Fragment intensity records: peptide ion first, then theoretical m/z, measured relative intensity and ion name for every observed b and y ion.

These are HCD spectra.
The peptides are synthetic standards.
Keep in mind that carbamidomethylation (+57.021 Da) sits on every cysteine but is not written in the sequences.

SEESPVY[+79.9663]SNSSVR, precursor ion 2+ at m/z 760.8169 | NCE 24
175.119	2	y1
217.082	23	b2
274.187	1	y2
346.124	15	b3
361.219	2	y3
433.157	19	b4
448.251	2	y4
530.209	1	b5
544.742	100	y9++
562.294	3	y5
588.258	39	y10++
629.278	4	b6
649.326	12	y6
652.780	11	y11++
872.307	4	b7
892.356	15	y7
991.424	4	y8
1088.477	62	y9
1175.509	19	y10
1304.552	3	y11

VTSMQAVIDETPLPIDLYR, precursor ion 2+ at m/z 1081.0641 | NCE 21
175.119	10	y1
338.182	8	y2
547.254	15	b5
566.293	17	y4
618.292	37	b6
717.360	45	b7
776.430	65	y6
830.444	32	b8
945.471	13	b9
986.567	100	y8
1074.514	14	b10
1087.615	48	y9
1175.561	39	b11
1216.657	24	y10
1331.684	72	y11
1385.698	12	b13
1444.768	73	y12
1543.837	27	y13
1614.874	16	y14

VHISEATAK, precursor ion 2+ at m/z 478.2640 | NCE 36
147.113	28	y1
218.150	25	y2
237.135	100	b2
319.198	19	y3
350.219	18	b3
390.235	16	y4
428.730	36	y8++
519.277	6	y5
566.293	2	b5
606.309	53	y6
637.330	6	b6
719.393	55	y7
856.452	2	y8

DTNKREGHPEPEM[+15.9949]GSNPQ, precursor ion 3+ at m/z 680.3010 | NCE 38
147.076	26	y1
217.082	1	b2
244.129	100	y2
358.172	1	y3
469.726	9	b8++
518.252	4	b9++
582.773	17	b10++
615.321	2	b5
631.300	2	b11++
695.821	12	b12++
744.363	2	b6
769.339	3	b13++
797.849	4	b14++
801.385	5	b7
841.365	2	b15++
898.387	7	b16++
938.444	26	b8
1035.497	2	b9
1164.539	17	b10

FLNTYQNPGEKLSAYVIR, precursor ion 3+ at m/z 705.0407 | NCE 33
175.119	12	y1
261.160	20	b2
288.203	5	y2
375.203	5	b3
387.271	6	y3
476.250	3	b4
550.335	11	y4
616.854	4	y11++
621.372	15	y5
673.875	100	y12++
703.359	2	b12++
708.404	54	y6
737.904	1	y13++
767.372	2	b6
821.488	31	y7
869.960	2	y15++
926.981	2	y16++
1232.700	2	y11
1346.743	68	y12
1474.801	5	y13

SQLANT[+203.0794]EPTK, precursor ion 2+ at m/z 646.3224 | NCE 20
216.098	100	b2
329.182	43	b3
345.213	9	y3
400.219	18	b4
474.256	5	y4
514.262	3	b5
538.777	6	y8++
778.383	3	y5
892.426	28	y6
963.463	49	y7
1076.547	68	y8

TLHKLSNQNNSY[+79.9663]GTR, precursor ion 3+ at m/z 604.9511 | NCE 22
175.119	3	y1
215.139	18	b2
332.129	1	y5++
333.188	6	y3
352.198	14	b3
389.150	6	y6++
446.171	8	y7++
461.759	13	b8++
480.293	5	b4
510.201	6	y8++
518.780	21	b9++
575.802	27	b10++
576.218	15	y4
593.377	5	b5
619.318	12	b11++
663.250	32	y5
667.280	9	y11++
680.409	6	b6
731.328	35	y12++
740.833	3	b12++
777.293	23	y6
794.452	4	b7
799.857	100	y13++
891.336	14	y7
922.510	4	b8
1036.553	3	b9

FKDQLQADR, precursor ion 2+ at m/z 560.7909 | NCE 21
175.119	17	y1
276.171	45	b2
290.146	4	y2
361.183	10	y3
391.198	13	b3
487.257	22	y8++
489.242	17	y4
519.256	5	b4
602.326	14	y5
632.340	10	b5
730.384	17	y6
760.399	6	b6
831.436	2	b7
845.411	100	y7
946.463	16	b8

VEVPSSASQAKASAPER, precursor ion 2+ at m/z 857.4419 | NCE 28
175.119	2	y1
229.118	18	b2
328.187	5	b3
401.214	4	y3
472.251	2	y4
559.283	3	y5
601.810	2	y12++
630.321	6	y6
670.341	2	b7
693.852	100	y14++
743.386	29	y15++
757.373	2	b8
758.416	4	y7
807.908	3	y16++
829.453	3	y8
956.468	1	b10
957.511	2	y9
1044.543	6	y10
1115.580	3	y11
1289.644	3	y13
1313.670	2	b14
1386.697	17	y14

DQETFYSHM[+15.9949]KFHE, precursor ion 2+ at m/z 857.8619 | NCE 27
148.060	1	y1
244.093	61	b2
285.119	70	y2
373.135	38	b3
432.188	25	y3
474.183	27	b4
547.740	6	y8++
560.283	19	y4
621.274	14	y9++
671.798	44	y10++
707.318	16	y5
715.806	4	b11++
736.319	30	y11++
784.335	100	b12++
800.348	44	y12++
844.377	22	y6
871.347	4	b7
931.409	39	y7
1008.406	9	b8
1094.472	39	y8
1155.441	5	b9
1241.541	15	y9
1283.536	8	b10
1342.589	10	y10
1430.604	4	b11
1471.631	3	y11

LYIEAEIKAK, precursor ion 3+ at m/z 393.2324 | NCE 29
147.113	21	y1
218.150	22	y2
230.168	2	y4++
277.155	32	b2
330.208	2	y6++
346.245	33	y3
390.239	1	b3
394.729	3	y7++
451.271	13	y8++
459.329	28	y4
532.803	2	y9++
588.372	19	y5
659.409	82	y6
788.451	100	y7
901.535	10	y8

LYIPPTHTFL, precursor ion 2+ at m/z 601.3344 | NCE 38
132.102	3	y1
277.155	71	b2
279.170	3	y2
380.218	1	y3
406.719	8	y7++
462.253	1	b8++
517.277	14	y4
618.325	4	y5
715.377	18	y6
812.430	100	y7
925.514	3	y8

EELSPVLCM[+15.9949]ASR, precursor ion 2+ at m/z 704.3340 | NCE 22
175.119	2	y1
259.092	27	b2
262.151	4	y2
333.188	3	y3
372.177	18	b3
459.209	27	b4
475.233	75	y8++
480.223	5	y4
518.749	26	y9++
575.291	15	y10++
640.254	24	y5
655.330	5	b6
753.338	27	y6
768.414	4	b7
852.407	4	y7
949.459	100	y8
1036.491	28	y9
1149.575	8	y10

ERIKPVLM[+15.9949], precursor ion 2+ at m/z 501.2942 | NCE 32
166.053	100	y1
279.137	55	y2
286.151	9	b2
312.695	6	b5++
362.229	18	b6++
378.206	2	y3
399.235	7	b3
418.771	28	b7++
436.773	10	y7++
475.258	15	y4
527.330	39	b4
603.353	2	y5
624.383	2	b5
716.438	1	y6
723.451	52	b6
836.535	32	b7